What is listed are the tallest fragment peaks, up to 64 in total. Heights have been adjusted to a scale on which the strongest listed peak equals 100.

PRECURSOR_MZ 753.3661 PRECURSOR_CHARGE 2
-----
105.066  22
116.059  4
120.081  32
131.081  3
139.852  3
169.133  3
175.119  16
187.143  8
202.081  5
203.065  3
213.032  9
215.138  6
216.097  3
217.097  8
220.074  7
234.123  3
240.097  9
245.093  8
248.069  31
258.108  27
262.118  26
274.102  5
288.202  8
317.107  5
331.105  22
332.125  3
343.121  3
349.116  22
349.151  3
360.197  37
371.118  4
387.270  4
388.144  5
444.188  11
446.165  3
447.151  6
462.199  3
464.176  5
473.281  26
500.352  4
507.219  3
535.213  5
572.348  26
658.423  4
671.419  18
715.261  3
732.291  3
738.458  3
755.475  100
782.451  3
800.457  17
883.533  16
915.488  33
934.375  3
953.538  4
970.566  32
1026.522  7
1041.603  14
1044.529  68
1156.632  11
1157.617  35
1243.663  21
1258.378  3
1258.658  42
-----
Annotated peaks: 175.119 [y1] | 360.197 [y3] | 473.281 [y4] | 572.348 [y5] | 671.419 [y6] | 800.457 [y7] | 915.488 [y8] | 1044.529 [y9] | 1157.617 [y10] | 1258.658 [y11] | 248.069 [b2] | 349.116 [b3] | 462.199 [b4] | 934.375 [b8] | 782.451 [y7-H2O] | 1026.522 [y9-H2O] | 331.105 [b3-H2O] | 444.188 [b4-H2O] | 220.074 [a2] | 187.143 [int TI-CO] | 215.138 [int TI]
ID: SC[Carbamidomethyl]TIEDEVVIGQR
Probability correct: 99%
Molecular formula: C61H104N18O24S | Calculated monoisotopic mass: 1504.7192 Da | Mass error: -1.0 ppm | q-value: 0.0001 | Neutral mass: 1504.718 Da
Apparently also in the isolation window: FNSDASQPSALVIR (2+, m/z 752.89): 262.118 [b2] | 288.202 [y2] | 349.151 [b3] | 387.270 [y3] | 464.176 [b4] | 500.352 [y4] | 535.213 [b5] | 658.423 [y6] | 755.475 [y7] | 883.533 [y8] | 970.566 [y9] | 1041.603 [y10] | 1156.632 [y11] | 1243.663 [y12]

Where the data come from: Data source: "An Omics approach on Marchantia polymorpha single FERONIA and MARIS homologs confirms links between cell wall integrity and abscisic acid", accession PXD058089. Organism: Marchantia polymorpha. Experimental condition: run type: fraction series; material: thallus with rhizoids; pooled conditions: Tak-1, Tak-2, Mpfer-1, Mpmri-1; extract: strong cation exchange fractionation; fraction: SCX fraction 5. Digest: trypsin. Fragmentation by HCD; spectra measured on Q Exactive Plus.